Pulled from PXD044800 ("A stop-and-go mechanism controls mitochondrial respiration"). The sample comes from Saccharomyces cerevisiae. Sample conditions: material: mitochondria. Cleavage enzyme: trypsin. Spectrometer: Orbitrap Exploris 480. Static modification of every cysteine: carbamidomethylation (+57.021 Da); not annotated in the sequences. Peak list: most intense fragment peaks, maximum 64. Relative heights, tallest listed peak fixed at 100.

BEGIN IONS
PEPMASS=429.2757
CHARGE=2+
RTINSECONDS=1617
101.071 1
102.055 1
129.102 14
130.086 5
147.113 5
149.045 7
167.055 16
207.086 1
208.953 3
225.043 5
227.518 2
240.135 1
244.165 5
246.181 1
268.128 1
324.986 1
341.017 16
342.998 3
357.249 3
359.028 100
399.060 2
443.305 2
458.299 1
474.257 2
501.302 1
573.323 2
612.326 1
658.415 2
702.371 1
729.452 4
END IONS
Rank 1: KATVTPIK
Probability correct: 0.90
Chemical formula: C39H72N10O11
Explained intensity: 17%
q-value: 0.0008
Protein: Pyruvate dehydrogenase complex protein X component, mitochondrial (PDX1, P16451)
Taxon: Saccharomyces cerevisiae
Measured neutral mass: 856.537 Da
Order not shown by the fragments: T3-V4, P6-I7
Peaks accounted for: 129.102 [y1-H2O+]; 130.086 [y1-NH3+]; 147.113 [y1+]; 357.249 [y3+]; 458.299 [y4+]; 501.302 [b5+]; 658.415 [y6+]; 729.452 [y7+]